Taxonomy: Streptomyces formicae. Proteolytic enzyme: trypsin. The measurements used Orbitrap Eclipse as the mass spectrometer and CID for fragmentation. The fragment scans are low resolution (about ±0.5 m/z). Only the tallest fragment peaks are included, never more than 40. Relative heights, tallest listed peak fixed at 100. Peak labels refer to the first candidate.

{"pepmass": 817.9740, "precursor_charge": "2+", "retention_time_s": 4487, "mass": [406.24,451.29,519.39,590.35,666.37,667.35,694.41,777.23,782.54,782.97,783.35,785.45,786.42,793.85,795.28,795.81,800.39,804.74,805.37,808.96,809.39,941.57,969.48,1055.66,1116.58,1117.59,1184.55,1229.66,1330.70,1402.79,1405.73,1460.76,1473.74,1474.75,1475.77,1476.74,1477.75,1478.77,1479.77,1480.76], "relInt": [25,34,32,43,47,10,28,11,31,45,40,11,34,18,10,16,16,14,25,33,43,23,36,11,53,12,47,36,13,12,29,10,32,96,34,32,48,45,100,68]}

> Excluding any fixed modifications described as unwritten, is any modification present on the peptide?
Yes, specifically a TMTpro tag on the N-terminus and a TMTpro tag on K8.

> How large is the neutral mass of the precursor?
First m/z − 1.00728, then × 2: 1633.933 Da.

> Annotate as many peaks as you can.
451.29 = y1 +K[+304.2071] | 694.41 = y3 +NE | 969.48 = y5 +FQ | 1116.58 = y6 +F | 1229.66 = y7 +I | 406.24 = b1 +[+304.2071]-T | 519.39 = b2 +I | 666.37 = b3 +F | 941.57 = b5 +FQ | 1055.66 = b6 +N | 1184.55 = b7 +E | 805.37 = y4-NH3 | 785.45 = a4 | 808.96 = precursor-H2O 2+ | 667.35 = b3 iso1 | 1117.59 = y6 iso1

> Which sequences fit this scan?
[+304.2071]-TIFFQNEK[+304.2071] (very strong, 99%)